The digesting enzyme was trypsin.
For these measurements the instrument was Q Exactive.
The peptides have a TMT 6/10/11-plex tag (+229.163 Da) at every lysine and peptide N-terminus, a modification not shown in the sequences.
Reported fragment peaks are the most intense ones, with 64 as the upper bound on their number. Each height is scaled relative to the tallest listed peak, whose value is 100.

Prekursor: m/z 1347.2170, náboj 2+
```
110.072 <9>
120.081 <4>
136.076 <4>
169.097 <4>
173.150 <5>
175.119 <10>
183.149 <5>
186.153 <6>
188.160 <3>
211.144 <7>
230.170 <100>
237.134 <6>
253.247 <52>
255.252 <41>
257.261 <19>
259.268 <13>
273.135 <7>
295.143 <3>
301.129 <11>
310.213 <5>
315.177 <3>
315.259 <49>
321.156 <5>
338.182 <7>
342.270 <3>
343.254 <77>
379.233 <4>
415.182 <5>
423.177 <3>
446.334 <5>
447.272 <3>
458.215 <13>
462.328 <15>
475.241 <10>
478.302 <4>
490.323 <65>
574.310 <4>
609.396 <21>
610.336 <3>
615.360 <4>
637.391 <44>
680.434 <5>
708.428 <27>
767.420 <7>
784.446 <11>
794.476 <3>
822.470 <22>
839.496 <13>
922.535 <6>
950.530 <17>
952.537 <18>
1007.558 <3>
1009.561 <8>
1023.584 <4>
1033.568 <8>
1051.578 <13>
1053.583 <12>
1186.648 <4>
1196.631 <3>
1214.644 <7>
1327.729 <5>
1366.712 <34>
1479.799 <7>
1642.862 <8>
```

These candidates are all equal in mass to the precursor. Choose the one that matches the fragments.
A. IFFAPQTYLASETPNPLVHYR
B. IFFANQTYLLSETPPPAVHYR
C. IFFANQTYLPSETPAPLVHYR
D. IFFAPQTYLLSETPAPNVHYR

C, sequence IFFANQTYLPSETPAPLVHYR. b and y ions matched in the spectrum: 9 for A, 16 for B, 19 for C and 8 for D.

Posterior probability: 99%
Peak assignments: 110.072 is imm(H), 120.081 is imm(F), 136.076 is imm(Y), 169.097 is internal PA, 175.119 is y1, 183.149 is internal LP-28, 211.144 is internal LP, 230.170 is whole tag, 237.134 is internal VH, 273.135 is internal HY-28, 295.143 is internal FF, 301.129 is internal HY, 310.213 is internal PLV, 315.259 is a1, 321.156 is y2-17, 338.182 is y2, 343.254 is b1, 379.233 is internal PAPL, 415.182 is internal PSET, 447.272 is internal PLVH, 458.215 is y3-17, 462.328 is a2, 475.241 is y3, 478.302 is internal PAPLV, 490.323 is b2, 574.310 is y4, 609.396 is a3, 610.336 is internal PLVHY, 615.360 is internal PAPLVH, 637.391 is b3, 680.434 is a4, 708.428 is b4, 767.420 is y6-17, 784.446 is y6, 794.476 is a5, 822.470 is b5, 922.535 is a6, 950.530 is b6, 952.537 is y8, 1023.584 is a7, 1033.568 is b7-18, 1051.578 is b7, 1053.583 is y9, 1186.648 is a8, 1196.631 is b8-18, 1214.644 is b8, 1327.729 is b9, 1366.712 is y12, 1479.799 is y13, 1642.862 is y14